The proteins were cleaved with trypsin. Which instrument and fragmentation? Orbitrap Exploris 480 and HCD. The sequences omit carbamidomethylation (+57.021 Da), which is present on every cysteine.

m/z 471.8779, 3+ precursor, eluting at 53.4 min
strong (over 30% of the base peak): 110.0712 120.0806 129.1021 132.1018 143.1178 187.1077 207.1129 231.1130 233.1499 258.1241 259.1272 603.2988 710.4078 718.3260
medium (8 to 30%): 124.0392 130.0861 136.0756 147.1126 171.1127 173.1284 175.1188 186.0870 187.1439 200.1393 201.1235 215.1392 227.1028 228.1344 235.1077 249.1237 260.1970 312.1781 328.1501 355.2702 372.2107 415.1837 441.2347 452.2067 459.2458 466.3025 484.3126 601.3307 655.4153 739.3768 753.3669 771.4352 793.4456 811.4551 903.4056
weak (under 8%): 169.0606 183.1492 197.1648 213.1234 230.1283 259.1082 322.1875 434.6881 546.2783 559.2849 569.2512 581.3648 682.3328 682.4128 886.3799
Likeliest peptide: EFSFGQDGSFHR
Estimated confidence: 0.99
Theoretical neutral mass: 1412.6109 Da | Precursor error: +0.7 ppm | Explained intensity: 32% | Bonds covered: 8 of 11 | Precursor neutral mass: 1412.612 Da | Residues the ladder does not order: E1-F2, S3-F4, G5-Q6
Assigned peaks: 120.0806 = imm(F); 718.3260 = y6; 603.2988 = y5; 110.0712 = imm(H); 903.4056 = y8; 249.1237 = a2; 175.1188 = y1; 459.2458 = y3; 441.2347 = y3-H2O; 415.1837 = y7-NH3++; 312.1781 = y2; 452.2067 = y8++; 569.2512 = y10++; 546.2783 = y4; 259.1082 = b2-H2O; 230.1283 = y3++; 886.3799 = y8-NH3